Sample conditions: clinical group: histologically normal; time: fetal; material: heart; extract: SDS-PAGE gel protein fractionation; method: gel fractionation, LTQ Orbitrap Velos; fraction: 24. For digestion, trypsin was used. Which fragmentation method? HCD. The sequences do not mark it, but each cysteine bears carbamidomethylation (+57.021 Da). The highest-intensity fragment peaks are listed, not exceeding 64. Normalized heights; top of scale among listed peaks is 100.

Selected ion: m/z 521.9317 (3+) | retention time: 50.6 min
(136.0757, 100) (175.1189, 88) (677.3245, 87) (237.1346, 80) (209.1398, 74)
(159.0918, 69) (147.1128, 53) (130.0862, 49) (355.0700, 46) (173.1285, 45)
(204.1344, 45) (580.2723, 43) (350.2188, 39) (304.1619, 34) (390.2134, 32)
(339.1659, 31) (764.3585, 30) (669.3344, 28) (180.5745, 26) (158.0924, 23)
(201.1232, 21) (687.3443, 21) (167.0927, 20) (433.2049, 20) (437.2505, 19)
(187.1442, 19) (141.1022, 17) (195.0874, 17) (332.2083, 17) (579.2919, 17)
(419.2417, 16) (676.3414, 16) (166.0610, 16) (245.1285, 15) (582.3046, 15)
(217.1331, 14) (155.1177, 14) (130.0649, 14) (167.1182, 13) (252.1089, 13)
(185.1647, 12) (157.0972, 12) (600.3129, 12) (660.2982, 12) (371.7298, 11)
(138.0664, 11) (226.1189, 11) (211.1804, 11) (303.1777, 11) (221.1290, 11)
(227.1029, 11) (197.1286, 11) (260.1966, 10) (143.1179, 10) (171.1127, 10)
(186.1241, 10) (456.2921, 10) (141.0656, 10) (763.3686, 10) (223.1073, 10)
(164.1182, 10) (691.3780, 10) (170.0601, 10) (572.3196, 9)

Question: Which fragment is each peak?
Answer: 175.1189: y1 +R | 304.1619: y2 +Q[+0.9840] | 433.2049: y3 +E | 580.2723: y4 +F | 677.3245: y5 +P | 339.1659: y5 2+ | 764.3585: y6 +S | 237.1346: b2 +HV | 350.2188: b3 +I | 437.2505: b4 +S | 600.3129: b5 +Y | 687.3443: b6 +S | 158.0924: y1-NH3 | 660.2982: y5-NH3 | 332.2083: b3-H2O | 419.2417: b4-H2O | 582.3046: b5-H2O | 669.3344: b6-H2O | 209.1398: a2 | 572.3196: a5 | 173.1285: int. IS-CO | 201.1232: int. IS | 217.1331: int. PF-CO | 245.1285: int. PF | 136.0757: Imm-Y

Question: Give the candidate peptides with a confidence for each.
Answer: HVISYSLSPFEQ[+0.9840]R
Estimated confidence: 99%

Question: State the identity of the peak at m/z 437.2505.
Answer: m/z 437.2505 is identified as b4, representing the first 4 residues (HVIS), charge 1+.

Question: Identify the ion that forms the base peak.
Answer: That's Imm-Y at m/z 136.0757, in other words the immonium ion of tyrosine.

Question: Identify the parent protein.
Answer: Cytochrome b-c1 complex subunit 8 (UQCRQ, O14949), residues 13 to 25.